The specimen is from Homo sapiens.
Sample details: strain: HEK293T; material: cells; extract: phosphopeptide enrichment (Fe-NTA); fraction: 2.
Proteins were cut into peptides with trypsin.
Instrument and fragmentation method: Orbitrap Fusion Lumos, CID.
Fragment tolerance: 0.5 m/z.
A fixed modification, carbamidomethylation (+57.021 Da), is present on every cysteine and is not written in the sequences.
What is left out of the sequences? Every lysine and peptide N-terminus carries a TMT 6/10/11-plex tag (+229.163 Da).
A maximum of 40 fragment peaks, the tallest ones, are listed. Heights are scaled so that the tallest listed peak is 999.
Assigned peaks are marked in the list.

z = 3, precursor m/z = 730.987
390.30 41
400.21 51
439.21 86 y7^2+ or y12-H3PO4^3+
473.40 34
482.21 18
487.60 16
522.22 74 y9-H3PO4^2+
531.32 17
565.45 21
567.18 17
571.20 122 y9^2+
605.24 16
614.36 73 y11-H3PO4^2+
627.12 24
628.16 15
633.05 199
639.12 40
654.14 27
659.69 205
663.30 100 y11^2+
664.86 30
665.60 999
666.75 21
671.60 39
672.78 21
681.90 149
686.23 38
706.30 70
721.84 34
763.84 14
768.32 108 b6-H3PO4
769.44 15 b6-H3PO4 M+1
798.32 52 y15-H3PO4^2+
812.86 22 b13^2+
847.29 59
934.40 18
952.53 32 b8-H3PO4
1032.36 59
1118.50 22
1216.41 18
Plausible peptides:
1. ST[Phospho]PLASPSPS[Phospho]PGRS[Phospho]PQR, 40%
2. STPLAS[Phospho]PSPS[Phospho]PGRS[Phospho]PQR, 30%
3. S[Phospho]TPLASPSPS[Phospho]PGRS[Phospho]PQR, 15%
Same sequence; the site is what is uncertain.
From protein: Protein ELYS (AHCTF1, Q8WYP5)
Location: 1209-1225